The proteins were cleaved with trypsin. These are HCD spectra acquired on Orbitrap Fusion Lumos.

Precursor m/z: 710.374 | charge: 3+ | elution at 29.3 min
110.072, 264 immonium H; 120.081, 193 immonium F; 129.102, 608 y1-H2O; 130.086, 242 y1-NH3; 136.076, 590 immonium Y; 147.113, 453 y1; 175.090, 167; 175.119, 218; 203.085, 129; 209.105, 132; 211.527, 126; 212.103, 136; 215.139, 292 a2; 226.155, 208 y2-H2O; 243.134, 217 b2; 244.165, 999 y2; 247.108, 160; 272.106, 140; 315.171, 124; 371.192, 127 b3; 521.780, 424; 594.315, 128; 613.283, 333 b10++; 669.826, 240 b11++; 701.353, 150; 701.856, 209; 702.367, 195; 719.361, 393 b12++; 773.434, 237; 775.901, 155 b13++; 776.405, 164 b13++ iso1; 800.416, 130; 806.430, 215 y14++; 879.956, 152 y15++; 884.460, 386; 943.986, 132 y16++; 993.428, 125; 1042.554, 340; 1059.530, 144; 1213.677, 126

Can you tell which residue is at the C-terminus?
The residue is lysine (K).

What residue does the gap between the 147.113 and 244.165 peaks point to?
The spacing comes out at 97.052. That corresponds to proline (P), residue mass 97.053.

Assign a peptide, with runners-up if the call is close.
IEQFHSRPDDIVIATYPK
Chance of being right: 0.99

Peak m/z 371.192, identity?
Ion: b3. m/z: 371.192. Corresponds to the first 3 residues (IEQ), charge 1+.

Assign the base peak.
mz=244.165; ion=y2; description=the last 2 residues (PK), charge 1+

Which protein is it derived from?
Sulfotransferase 1B1 (SULT1B1, O43704), residues 31 to 48.